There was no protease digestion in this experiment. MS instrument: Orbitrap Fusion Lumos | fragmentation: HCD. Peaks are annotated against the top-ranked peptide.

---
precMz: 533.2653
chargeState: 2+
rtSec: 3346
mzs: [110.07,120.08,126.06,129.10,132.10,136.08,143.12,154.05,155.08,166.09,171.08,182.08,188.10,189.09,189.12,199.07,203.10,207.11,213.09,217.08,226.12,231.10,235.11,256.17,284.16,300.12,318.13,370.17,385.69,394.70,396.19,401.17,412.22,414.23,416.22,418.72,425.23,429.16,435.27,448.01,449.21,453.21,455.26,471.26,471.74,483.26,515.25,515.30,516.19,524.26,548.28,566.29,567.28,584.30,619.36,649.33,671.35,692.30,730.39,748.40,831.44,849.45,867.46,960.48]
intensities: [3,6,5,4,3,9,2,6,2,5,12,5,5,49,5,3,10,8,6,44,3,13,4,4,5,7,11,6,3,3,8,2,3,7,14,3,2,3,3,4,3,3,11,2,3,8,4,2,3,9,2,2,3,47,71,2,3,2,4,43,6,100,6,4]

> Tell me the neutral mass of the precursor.
Multiplying (m/z − 1.00728) by 2 gives a neutral mass of 1064.516 Da.

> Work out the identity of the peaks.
{"166.09": "y1 +F", "435.27": "y3 +RL", "619.36": "y5 +SP", "748.40": "y6 +E", "849.45": "y7 +T", "425.23": "y7++", "217.08": "b2 +SE", "318.13": "b3 +T", "515.30": "y4-NH3", "730.39": "y6-H2O", "831.44": "y7-H2O", "416.22": "y7-H2O++", "960.48": "y8-H2O", "199.07": "b2-H2O", "300.12": "b3-H2O", "429.16": "b4-H2O", "516.19": "b5-H2O", "189.09": "a2", "524.26": "precursor-H2O++", "203.10": "internal-ET-CO", "213.09": "internal-ET-H2O", "231.10": "internal-ET", "120.08": "Imm-F"}

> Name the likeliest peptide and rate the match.
SETESPRLF
How sure: 99%
Other contenders: none close